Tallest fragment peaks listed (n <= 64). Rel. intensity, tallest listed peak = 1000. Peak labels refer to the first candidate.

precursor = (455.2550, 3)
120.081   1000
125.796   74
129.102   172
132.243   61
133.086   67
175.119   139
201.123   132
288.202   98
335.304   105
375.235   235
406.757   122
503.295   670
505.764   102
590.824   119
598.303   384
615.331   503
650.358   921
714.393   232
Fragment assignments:
m/z 120.081: immonium F
m/z 650.358: y5
m/z 503.295: y4
m/z 615.331: b5
m/z 598.303: b5-NH3
m/z 375.235: y3
m/z 714.393: b6
m/z 175.119: y1
m/z 201.123: SL internal
m/z 288.202: y2
Suggested sequence: KIMNQVFQSLR 99%
Bonds covered: 6 of 10; From protein: FK506-binding protein 15 (FKBP15, Q5T1M5)

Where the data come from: Sample organism: Homo sapiens. Cleaved with trypsin. The technique used to fragment the peptides was HCD.